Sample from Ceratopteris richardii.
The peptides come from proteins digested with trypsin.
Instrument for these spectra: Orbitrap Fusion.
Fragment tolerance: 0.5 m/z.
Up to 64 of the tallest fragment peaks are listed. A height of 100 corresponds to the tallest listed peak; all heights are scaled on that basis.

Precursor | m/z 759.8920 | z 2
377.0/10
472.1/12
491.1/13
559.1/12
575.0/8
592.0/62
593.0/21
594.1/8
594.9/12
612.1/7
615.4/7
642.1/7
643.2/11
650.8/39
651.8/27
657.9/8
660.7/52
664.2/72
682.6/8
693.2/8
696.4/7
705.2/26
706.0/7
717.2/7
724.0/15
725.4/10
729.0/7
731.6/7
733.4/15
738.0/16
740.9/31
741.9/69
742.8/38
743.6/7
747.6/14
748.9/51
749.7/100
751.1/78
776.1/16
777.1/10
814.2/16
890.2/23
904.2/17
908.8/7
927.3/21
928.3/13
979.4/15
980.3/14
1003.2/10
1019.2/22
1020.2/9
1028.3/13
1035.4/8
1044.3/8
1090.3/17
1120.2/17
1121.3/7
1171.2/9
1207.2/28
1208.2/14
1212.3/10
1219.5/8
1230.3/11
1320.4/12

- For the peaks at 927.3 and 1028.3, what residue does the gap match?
  For a gap of 101.0, the match is threonine (T), with residue mass 101.0.

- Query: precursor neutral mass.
  Subtract 1.00728 from the m/z and multiply the result by 2: 1517.769 Da.

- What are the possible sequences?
  VVLSTDQAITNSDR, probability 99%

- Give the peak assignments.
  377.0,y3
491.1,y4
592.0,y5
705.2,y6
776.1,y7
904.2,y8
1019.2,y9
1120.2,y10
1207.2,y11
1320.4,y12
660.7,y12++
814.2,b8
927.3,b9
1028.3,b10
1212.3,b12-NH3
472.1,a5
751.1,precursor-H2O++
593.0,y5 isotope
928.3,b9 isotope
1020.2,y9 isotope
1121.3,y10 isotope
1208.2,y11 isotope

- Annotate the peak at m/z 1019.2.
  That peak, m/z 1019.2, is y9: the last 9 residues (DQAITNSDR), charge 1+.